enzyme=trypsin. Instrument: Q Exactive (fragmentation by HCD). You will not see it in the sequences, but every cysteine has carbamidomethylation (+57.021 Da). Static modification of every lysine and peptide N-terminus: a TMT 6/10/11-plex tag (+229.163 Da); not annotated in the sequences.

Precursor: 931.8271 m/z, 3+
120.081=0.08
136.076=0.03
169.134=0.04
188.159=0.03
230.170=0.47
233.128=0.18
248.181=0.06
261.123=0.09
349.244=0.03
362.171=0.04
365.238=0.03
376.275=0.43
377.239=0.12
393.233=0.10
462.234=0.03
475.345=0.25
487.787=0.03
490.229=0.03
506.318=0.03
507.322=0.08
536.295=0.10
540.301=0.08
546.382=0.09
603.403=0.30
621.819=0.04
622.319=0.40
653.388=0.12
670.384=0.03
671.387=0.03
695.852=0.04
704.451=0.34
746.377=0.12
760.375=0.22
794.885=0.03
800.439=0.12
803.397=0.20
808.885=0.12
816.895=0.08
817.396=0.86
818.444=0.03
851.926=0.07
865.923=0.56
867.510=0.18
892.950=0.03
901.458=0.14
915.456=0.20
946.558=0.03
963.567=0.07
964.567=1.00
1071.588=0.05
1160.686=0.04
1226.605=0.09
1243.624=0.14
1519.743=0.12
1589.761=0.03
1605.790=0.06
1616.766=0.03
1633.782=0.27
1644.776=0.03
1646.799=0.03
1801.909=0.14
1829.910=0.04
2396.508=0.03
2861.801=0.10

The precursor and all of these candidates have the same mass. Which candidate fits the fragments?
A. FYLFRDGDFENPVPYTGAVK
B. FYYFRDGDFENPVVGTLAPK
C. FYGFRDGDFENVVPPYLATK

Option A. Matches (b and y ions) = 23 for A, 4 for B and 3 for C.

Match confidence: firm, 99%
What each peak is: 376.275 (y1) | 475.345 (y2) | 546.382 (y3) | 603.403 (y4) | 704.451 (y5) | 867.510 (y6) | 964.567 (y7) | 1160.686 (y9) | 377.239 (b1) | 540.301 (b2) | 653.388 (b3) | 1071.588 (b6) | 536.295 (b6 2+) | 1243.624 (b8) | 622.319 (b8 2+) | 695.852 (b9 2+) | 1519.743 (b10) | 760.375 (b10 2+) | 1633.782 (b11) | 817.396 (b11 2+) | 865.923 (b12 2+) | 1829.910 (b13) | 915.456 (b13 2+) | 946.558 (y7-H2O) | 1226.605 (b8-NH3) | 1616.766 (b11-NH3) | 808.885 (b11-NH3 2+) | 349.244 (a1) | 1605.790 (a11) | 1801.909 (a13) | 233.128 (internal-PY-CO) | 261.123 (internal-PY) | 362.171 (internal-PYT) | 490.229 (internal-PYTGA) | 120.081 (imm(F)) | 136.076 (imm(Y)) | 230.170 (intact tag)